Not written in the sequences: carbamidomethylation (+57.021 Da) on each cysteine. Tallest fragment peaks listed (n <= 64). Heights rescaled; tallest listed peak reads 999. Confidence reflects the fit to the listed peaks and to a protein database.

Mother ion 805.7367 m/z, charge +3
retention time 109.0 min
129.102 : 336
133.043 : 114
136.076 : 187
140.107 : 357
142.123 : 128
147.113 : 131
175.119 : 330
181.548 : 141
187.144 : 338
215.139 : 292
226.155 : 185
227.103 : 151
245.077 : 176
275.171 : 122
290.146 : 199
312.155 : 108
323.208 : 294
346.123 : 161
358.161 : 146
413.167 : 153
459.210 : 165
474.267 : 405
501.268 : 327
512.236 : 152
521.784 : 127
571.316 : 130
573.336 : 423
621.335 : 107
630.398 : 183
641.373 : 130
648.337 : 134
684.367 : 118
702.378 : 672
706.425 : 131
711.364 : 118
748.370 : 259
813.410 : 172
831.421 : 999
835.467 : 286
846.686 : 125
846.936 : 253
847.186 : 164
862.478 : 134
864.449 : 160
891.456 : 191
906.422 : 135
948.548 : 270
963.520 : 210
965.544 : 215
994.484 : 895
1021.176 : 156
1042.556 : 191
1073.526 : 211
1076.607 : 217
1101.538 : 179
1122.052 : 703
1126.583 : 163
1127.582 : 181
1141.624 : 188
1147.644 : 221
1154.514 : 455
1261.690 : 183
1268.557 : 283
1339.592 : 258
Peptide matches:
1. LTGIK[Propionyl]HELQANCYEEVK[Propionyl]DR: 0.90
Monoisotopic mass: 2414.1900 Da | Precursor mass error: -0.7 ppm | Explained intensity: 50% | Backbone bonds with an ion: 14 of 18 | Measured neutral mass: 2414.188 Da | Order not shown by the fragments: L1-T2, G3-H6
Annotated peaks:
133.043 Imm-C(cam)
136.076 Imm-Y
175.119 y1
187.144 a2
215.139 b2
290.146 y2
358.161 internal EEV
474.267 y3
573.336 y4
684.367 y5-H2O
702.378 y5
706.425 b6
711.364 b12^2+
813.410 y6-H2O
831.421 y6
835.467 b7
948.548 b8
994.484 y7
1076.607 b9
1147.644 b10
1154.514 y8
1261.690 b11
1268.557 y9
1339.592 y10

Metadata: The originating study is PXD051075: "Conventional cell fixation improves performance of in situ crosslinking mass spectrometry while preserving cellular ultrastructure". The study's record names Escherichia coli and Homo sapiens. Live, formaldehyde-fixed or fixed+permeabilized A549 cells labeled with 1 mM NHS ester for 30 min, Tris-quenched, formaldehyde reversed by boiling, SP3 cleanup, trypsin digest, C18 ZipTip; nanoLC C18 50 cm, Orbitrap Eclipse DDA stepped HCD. Sample conditions: strain: A549; material: cells; treatment: no fixation; dose: 1 mM labeling reagent; time: 30 min labeling; medium: Ham's F-12K with 10% FBS. The protein sample was treated with trypsin for digestion. Acquisition details: instrument Orbitrap Eclipse, fragmentation HCD.